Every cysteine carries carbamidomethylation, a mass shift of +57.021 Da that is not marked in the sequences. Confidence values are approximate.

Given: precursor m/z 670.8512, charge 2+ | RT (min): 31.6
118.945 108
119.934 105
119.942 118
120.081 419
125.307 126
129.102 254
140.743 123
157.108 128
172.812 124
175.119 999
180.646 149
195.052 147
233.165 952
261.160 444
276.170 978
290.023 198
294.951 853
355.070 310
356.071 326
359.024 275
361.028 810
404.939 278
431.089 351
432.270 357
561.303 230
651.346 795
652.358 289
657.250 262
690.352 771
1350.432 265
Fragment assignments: 120.081 (imm. F); 157.108 (y1-H2O); 175.119 (y1); 233.165 (a2); 261.160 (b2); 276.170 (y2); 432.270 (y3); 561.303 (y4); 651.346 (b5); 690.352 (y5)
Matches: {"FIFKDEERTR": 0.99}
Modified residues: none
Calculated monoisotopic mass: 1339.6884 Da
Matched intensity: 53%
Bonds covered: 6 of 9
Protein: Tribbles homolog 2 (TRIB2, Q92519)
Position in protein: 181-190
Precursor neutral mass: 1339.688 Da
Stretches of unproven order: F1-I2, F3-D5

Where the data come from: Taxonomy: Homo sapiens. Enzyme used for proteolysis: trypsin. Fragmentation by HCD.